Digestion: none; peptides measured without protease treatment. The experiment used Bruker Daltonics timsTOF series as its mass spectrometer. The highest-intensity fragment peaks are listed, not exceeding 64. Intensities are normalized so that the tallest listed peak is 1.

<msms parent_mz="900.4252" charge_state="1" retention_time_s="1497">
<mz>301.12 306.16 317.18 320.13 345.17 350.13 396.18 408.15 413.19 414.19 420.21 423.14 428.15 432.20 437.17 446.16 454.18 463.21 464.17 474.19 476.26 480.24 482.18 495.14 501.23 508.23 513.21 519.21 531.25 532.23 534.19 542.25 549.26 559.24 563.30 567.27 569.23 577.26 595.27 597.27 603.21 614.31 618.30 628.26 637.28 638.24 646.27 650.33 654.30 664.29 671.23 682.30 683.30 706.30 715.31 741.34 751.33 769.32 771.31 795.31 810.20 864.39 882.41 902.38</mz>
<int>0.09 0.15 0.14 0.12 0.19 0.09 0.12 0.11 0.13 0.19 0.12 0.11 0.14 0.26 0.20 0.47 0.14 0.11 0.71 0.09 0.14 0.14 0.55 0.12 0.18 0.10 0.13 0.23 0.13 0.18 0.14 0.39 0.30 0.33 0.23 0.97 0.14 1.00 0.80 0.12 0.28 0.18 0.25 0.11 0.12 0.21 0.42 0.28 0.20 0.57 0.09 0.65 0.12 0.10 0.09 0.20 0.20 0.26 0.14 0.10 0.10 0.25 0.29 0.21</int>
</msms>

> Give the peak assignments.
y3 +SSL 306.16
y5 +GI 476.26
y6 +S 563.30
y7 +S 650.33
b5 482.18
b6 +I 595.27
b7 +S 682.30
b8 +S 769.32
b5-H2O 464.17
b6-H2O 577.26
b7-H2O 664.29
b8-H2O 751.33
a5 454.18
a6 567.27
a7 654.30
a8 741.34
parent-H2O 882.41
internal-SSGI 345.17
b7+i 683.30

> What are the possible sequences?
1) SYSSGISSL (99%)

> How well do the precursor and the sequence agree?
The calculated m/z equals 900.4309; accordingly, the error equals -6.3 ppm.

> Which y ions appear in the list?
y3, y5, y6 and y7.

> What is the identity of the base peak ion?
m/z 577.26 is assigned as b6-H2O, that is, the first 6 residues (SYSSGI), charge 1+ after loss of water.

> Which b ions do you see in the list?
b5, b6, b7 and b8.